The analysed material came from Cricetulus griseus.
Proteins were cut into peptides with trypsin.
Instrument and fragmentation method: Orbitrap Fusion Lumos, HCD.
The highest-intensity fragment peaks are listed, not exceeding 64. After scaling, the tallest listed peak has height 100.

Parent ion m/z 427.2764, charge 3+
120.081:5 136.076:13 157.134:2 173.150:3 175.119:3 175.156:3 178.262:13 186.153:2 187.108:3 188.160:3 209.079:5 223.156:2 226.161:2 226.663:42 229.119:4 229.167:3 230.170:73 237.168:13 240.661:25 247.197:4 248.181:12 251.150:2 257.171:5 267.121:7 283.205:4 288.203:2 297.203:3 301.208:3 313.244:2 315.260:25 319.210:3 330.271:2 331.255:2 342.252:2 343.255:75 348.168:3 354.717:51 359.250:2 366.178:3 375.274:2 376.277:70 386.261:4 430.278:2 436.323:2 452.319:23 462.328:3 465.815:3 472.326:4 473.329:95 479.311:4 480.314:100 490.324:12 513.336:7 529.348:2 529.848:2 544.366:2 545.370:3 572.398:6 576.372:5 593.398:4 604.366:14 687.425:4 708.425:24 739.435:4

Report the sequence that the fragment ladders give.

The precursor appears at m/z 427.2764 with charge 3+; its neutral mass is 1278.807 Da.

For the y series, read from the C-terminus and start from water plus a proton (19.018):
y1 376.277: +357.259 = K(+229.16)
y2 473.329: +97.052 = P
y3 572.398: +99.069 = V
y4 687.425: +115.027 = D
From the last y ion up to MH+: 592.39 = an unresolved gap

b ions, from the N-terminus, starting at a proton (1.007):
b1 343.255: +342.248 = L/I with the terminal +229.16
b2 480.314: +137.059 = H
b3 593.398: +113.084 = L/I
b4 708.425: +115.027 = D
Delta (MH+ - H2O - last b): 553.38 = an unresolved gap

Peptide: [TMT6plex]-LHIDVPK[TMT6plex] | calculated mass: 1278.807 Da. The steps do not tell L from I, so the letters chosen there are not shown by the ladders.

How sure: high
Identified fragments: y(1) (376.277), y(2) (473.329), y(2)^2 (237.168), y(3) (572.398), y(4) (687.425), b(1) (343.255), b(2) (480.314), b(2)^2 (240.661), b(3) (593.398), b(3)^2 (297.203), b(4) (708.425), b(4)^2 (354.717), y(1)-NH3 (359.250), a(1) (315.260), a(2) (452.319), internal HI-CO (223.156), internal ID (229.119), internal HI (251.150), internal HID (366.178), intact tag (230.170)